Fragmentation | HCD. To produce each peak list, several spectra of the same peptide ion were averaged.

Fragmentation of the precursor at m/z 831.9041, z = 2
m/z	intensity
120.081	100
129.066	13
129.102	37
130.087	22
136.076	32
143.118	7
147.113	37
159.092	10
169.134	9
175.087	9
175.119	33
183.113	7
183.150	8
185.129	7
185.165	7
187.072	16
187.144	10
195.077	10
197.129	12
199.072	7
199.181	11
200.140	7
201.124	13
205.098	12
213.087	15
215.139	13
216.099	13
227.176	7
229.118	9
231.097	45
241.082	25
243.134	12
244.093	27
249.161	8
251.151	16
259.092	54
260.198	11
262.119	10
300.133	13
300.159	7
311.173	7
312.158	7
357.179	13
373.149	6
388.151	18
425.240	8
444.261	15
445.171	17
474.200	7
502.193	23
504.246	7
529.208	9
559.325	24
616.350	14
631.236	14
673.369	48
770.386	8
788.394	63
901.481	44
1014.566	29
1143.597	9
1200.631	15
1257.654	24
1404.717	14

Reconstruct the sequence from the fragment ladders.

The uncharged mass of the precursor at m/z 831.9041 (2+) is 1661.794 Da.

Series: y; read from: C-terminus; start: water plus a proton (19.018):
y1 147.113: +128.095 = K
y 559.325: +412.212 = residues left unassigned
y 616.350: +57.025 = G
y 673.369: +57.019 = G
y 788.394: +115.025 = D
y 901.481: +113.087 = L/I
y 1014.566: +113.085 = L/I
y 1143.597: +129.031 = E
y 1200.631: +57.034 = G
y 1257.654: +57.023 = G
y 1404.717: +147.063 = F
Step from the final y ion to the whole peptide (MH+): 258.08 = possibly E + E

Partial sequence: <258.08>FGGELLDGG<412.212>K. Leu and Ile weigh the same, so both are written L.

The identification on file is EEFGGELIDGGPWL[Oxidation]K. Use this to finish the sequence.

The gap of 258.08 is EE, calculated 258.085.
The gap of 412.212 is PWL[Oxidation], calculated 412.211.
Calculated mass 1661.794 Da; observed 1661.794 Da.

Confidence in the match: confident, 99%
Peak identities: {"imm. F": 120.08, "y1-H2O": 129.10, "y1-NH3": 130.09, "y1": 147.11, "imm. W": 159.09, "internal GE": 187.07, "internal LI-CO": 199.18, "internal ID-CO": 201.12, "internal FG": 205.10, "internal EL-CO": 215.14, "internal LI": 227.18, "internal ID": 229.12, "a2": 231.10, "b2-H2O": 241.08, "internal EL": 243.13, "internal GGE": 244.09, "b2": 259.09, "internal FGG": 262.12, "internal GEL": 300.16, "internal GGEL": 357.18, "b3-H2O": 388.15, "y3-H2O": 444.26, "b4-H2O": 445.17, "b5-H2O": 502.19, "y4": 559.33, "y5": 616.35, "b6-H2O": 631.24, "y6": 673.37, "y7-H2O": 770.39, "y7": 788.39, "y8": 901.48, "y9": 1014.57, "y10": 1143.60, "y11": 1200.63, "y12": 1257.65, "y13": 1404.72}